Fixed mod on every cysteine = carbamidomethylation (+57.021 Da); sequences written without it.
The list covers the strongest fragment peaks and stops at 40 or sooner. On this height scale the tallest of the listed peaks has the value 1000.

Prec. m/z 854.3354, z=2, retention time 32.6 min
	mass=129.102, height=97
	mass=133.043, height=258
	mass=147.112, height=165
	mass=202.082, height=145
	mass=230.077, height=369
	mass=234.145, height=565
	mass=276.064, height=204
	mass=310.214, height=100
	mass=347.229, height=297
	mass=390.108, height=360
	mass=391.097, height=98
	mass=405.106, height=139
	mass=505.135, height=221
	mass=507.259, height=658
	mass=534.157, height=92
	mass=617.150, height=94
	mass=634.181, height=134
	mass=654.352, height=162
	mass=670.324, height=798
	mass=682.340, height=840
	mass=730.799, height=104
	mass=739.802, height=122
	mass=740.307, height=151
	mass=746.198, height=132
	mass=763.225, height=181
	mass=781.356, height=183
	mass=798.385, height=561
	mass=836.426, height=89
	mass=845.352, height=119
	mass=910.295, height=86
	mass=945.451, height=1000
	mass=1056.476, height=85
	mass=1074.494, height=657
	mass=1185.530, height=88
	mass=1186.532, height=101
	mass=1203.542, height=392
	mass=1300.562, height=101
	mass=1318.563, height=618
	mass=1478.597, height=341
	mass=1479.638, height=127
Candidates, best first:
1) NDCDEEFQYCLSK: 0.99
Modifications: only the fixed ones
Theoretical neutral mass: 1706.6552 Da
Explained intensity: 85%
Observed mass: 1706.656 Da
Annotation:
	mass=129.102, height=97 "y1-18"
	mass=133.043, height=258 "imm C(cam)"
	mass=147.112, height=165 "y1"
	mass=202.082, height=145 "a2"
	mass=230.077, height=369 "b2"
	mass=234.145, height=565 "y2"
	mass=276.064, height=204 "int(DC)"
	mass=310.214, height=100 "?"
	mass=347.229, height=297 "y3"
	mass=390.108, height=360 "b3"
	mass=391.097, height=98 "?"
	mass=405.106, height=139 "int(CDE)"
	mass=505.135, height=221 "b4"
	mass=507.259, height=658 "y4"
	mass=534.157, height=92 "?"
	mass=617.150, height=94 "b5-17"
	mass=634.181, height=134 "b5"
	mass=654.352, height=162 "?"
	mass=670.324, height=798 "y5"
	mass=682.340, height=840 "?"
	mass=730.799, height=104 "y11-18(2+)"
	mass=739.802, height=122 "y11(2+)"
	mass=740.307, height=151 "y11(2+) 13C"
	mass=746.198, height=132 "b6-17"
	mass=763.225, height=181 "b6"
	mass=781.356, height=183 "y6-17"
	mass=798.385, height=561 "y6"
	mass=836.426, height=89 "?"
	mass=845.352, height=119 "?"
	mass=910.295, height=86 "b7"
	mass=945.451, height=1000 "y7"
	mass=1056.476, height=85 "y8-18"
	mass=1074.494, height=657 "y8"
	mass=1185.530, height=88 "y9-18"
	mass=1186.532, height=101 "y9-18 13C"
	mass=1203.542, height=392 "y9"
	mass=1300.562, height=101 "y10-18"
	mass=1318.563, height=618 "y10"
	mass=1478.597, height=341 "y11"
	mass=1479.638, height=127 "?"

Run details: Sample conditions: run type: standard. Fragmentation mode: HCD. No biological sample was used; the peptides were synthesised.